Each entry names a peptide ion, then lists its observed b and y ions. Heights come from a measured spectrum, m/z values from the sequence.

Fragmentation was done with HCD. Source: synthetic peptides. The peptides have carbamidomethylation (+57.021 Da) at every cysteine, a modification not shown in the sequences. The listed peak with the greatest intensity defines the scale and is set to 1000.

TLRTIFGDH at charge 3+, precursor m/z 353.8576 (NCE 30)
1. 156.077 [1000] <y1+>
2. 215.139 [70] <b2+>
3. 271.104 [160] <y2+>
4. 328.125 [350] <y3+>
5. 371.240 [170] <b3+>
6. 423.217 [150] <y7++>
7. 472.288 [240] <b4+>
8. 475.194 [430] <y4+>
9. 479.759 [190] <y8++>
10. 585.372 [90] <b5+>

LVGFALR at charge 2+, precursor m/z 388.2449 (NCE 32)
1. 175.119 [220] <y1+>
2. 213.160 [80] <b2+>
3. 288.203 [30] <y2+>
4. 359.240 [60] <y3+>
5. 506.309 [50] <y4+>
6. 563.330 [1000] <y5+>
7. 662.398 [190] <y6+>

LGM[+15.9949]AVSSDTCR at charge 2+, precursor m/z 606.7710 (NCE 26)
1. 171.113 [20] <b2+>
2. 175.119 [10] <y1+>
3. 318.148 [190] <b3+>
4. 335.150 [20] <y2+>
5. 389.185 [230] <b4+>
6. 436.197 [50] <y3+>
7. 488.254 [190] <b5+>
8. 521.718 [170] <y9++>
9. 550.229 [60] <y10++>
10. 551.224 [60] <y4+>
11. 575.286 [80] <b6+>
12. 638.256 [180] <y5+>
13. 725.288 [1000] <y6+>
14. 824.357 [350] <y7+>
15. 895.394 [350] <y8+>
16. 1042.429 [20] <y9+>
17. 1099.451 [60] <y10+>

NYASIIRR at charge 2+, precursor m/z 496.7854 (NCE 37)
1. 175.119 [1000] <y1+>
2. 278.114 [560] <b2+>
3. 279.198 [50] <y4++>
4. 322.714 [100] <y5++>
5. 331.220 [50] <y2+>
6. 349.151 [240] <b3+>
7. 358.232 [190] <y6++>
8. 436.183 [60] <b4+>
9. 439.764 [370] <y7++>
10. 444.304 [110] <y3+>
11. 557.388 [80] <y4+>
12. 644.420 [280] <y5+>
13. 715.457 [360] <y6+>
14. 818.452 [110] <b7+>
15. 878.521 [20] <y7+>

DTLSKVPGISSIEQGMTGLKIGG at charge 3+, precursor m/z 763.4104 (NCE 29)
1. 133.061 [212] <y2+>
2. 217.082 [192] <b2+>
3. 246.145 [308] <y3+>
4. 330.166 [96] <b3+>
5. 374.240 [731] <y4+>
6. 417.198 [289] <b4+>
7. 456.263 [250] <b9++>
8. 481.260 [77] <y10++>
9. 487.324 [77] <y5+>
10. 499.779 [58] <b10++>
11. 543.295 [58] <b11++>
12. 544.345 [385] <y6+>
13. 599.838 [58] <b12++>
14. 644.361 [1000] <b6+>
15. 645.393 [731] <y7+>
16. 664.359 [77] <b13++>
17. 689.356 [58] <y14++>
18. 728.388 [58] <b14++>
19. 745.898 [58] <y15++>
20. 756.899 [308] <b15++>
21. 776.433 [212] <y8+>
22. 798.436 [192] <b8+>
23. 822.935 [154] <y17++>
24. 833.455 [596] <y9+>
25. 872.943 [58] <b17++>
26. 901.454 [135] <b18++>
27. 911.520 [385] <b9+>
28. 957.996 [77] <b19++>
29. 961.514 [192] <y10+>
30. 998.552 [135] <b10+>
31. 1085.584 [327] <b11+>
32. 1090.556 [308] <y11+>
33. 1198.668 [115] <b12+>
34. 1203.640 [58] <y12+>
35. 1327.710 [58] <b13+>

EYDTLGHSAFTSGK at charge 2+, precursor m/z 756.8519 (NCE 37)
1. 147.113 [461] <y1+>
2. 204.134 [872] <y2+>
3. 291.166 [1000] <y3+>
4. 293.113 [231] <b2+>
5. 392.214 [654] <y4+>
6. 408.140 [192] <b3+>
7. 417.709 [128] <y8++>
8. 446.220 [167] <y9++>
9. 502.762 [103] <y10++>
10. 509.188 [154] <b4+>
11. 539.282 [474] <y5+>
12. 553.285 [103] <y11++>
13. 610.320 [436] <y6+>
14. 610.799 [64] <y12++>
15. 622.272 [13] <b5+>
16. 692.331 [51] <y13++>
17. 697.352 [872] <y7+>
18. 834.410 [359] <y8+>
19. 891.432 [846] <y9+>
20. 903.384 [103] <b8+>
21. 974.421 [90] <b9+>
22. 1004.516 [205] <y10+>
23. 1105.564 [115] <y11+>
24. 1121.490 [51] <b10+>
25. 1220.591 [128] <y12+>

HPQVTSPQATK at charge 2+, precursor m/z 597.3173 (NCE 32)
1. 147.113 [190] <y1+>
2. 235.119 [650] <b2+>
3. 248.160 [300] <y2+>
4. 319.198 [170] <y3+>
5. 363.178 [30] <b3+>
6. 374.193 [40] <b7++>
7. 438.222 [60] <b8++>
8. 462.246 [40] <b4+>
9. 473.741 [50] <b9++>
10. 524.265 [20] <b10++>
11. 528.788 [1000] <y10++>
12. 544.309 [250] <y5+>
13. 563.294 [20] <b5+>
14. 631.341 [100] <y6+>
15. 650.326 [150] <b6+>
16. 732.389 [270] <y7+>
17. 747.378 [20] <b7+>
18. 831.457 [440] <y8+>
19. 875.437 [80] <b8+>
20. 946.474 [80] <b9+>
21. 959.516 [310] <y9+>
22. 1047.522 [50] <b10+>
23. 1056.568 [370] <y10+>

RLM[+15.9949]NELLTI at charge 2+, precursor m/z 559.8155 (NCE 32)
1. 132.102 [250] <y1+>
2. 233.150 [830] <y2+>
3. 266.139 [20] <b4++>
4. 270.192 [20] <b2+>
5. 330.660 [260] <b5++>
6. 346.234 [20] <y3+>
7. 387.202 [50] <b6++>
8. 417.228 [70] <b3+>
9. 443.744 [20] <b7++>
10. 494.268 [150] <b8++>
11. 531.271 [110] <b4+>
12. 660.313 [660] <b5+>
13. 773.397 [1000] <b6+>
14. 886.482 [940] <b7+>
15. 987.529 [170] <b8+>

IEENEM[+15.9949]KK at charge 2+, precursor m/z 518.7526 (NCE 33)
1. 147.113 [190] <y1+>
2. 243.134 [740] <b2+>
3. 275.208 [190] <y2+>
4. 333.168 [60] <y5++>
5. 372.177 [70] <b3+>
6. 397.689 [160] <y6++>
7. 422.243 [210] <y3+>
8. 462.211 [350] <y7++>
9. 551.286 [160] <y4+>
10. 665.329 [380] <y5+>
11. 794.371 [1000] <y6+>
12. 923.414 [940] <y7+>

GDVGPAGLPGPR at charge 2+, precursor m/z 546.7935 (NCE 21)
1. 173.056 [20] <b2+>
2. 272.124 [180] <b3+>
3. 329.146 [390] <b4+>
4. 329.193 [30] <y3+>
5. 382.724 [1000] <y8++>
6. 411.235 [980] <y9++>
7. 426.246 [700] <y4+>
8. 460.769 [540] <y10++>
9. 497.235 [150] <b6+>
10. 518.283 [20] <y11++>
11. 539.330 [100] <y5+>
12. 554.257 [50] <b7+>
13. 596.352 [320] <y6+>
14. 667.341 [280] <b8+>
15. 764.441 [630] <y8+>
16. 821.463 [440] <y9+>
17. 920.531 [20] <y10+>

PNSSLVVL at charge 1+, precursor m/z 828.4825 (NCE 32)
1. 212.103 [640] <b2+>
2. 231.170 [40] <y2+>
3. 299.135 [910] <b3+>
4. 386.167 [610] <b4+>
5. 499.251 [1000] <b5+>
6. 598.320 [920] <b6+>
7. 697.388 [230] <b7+>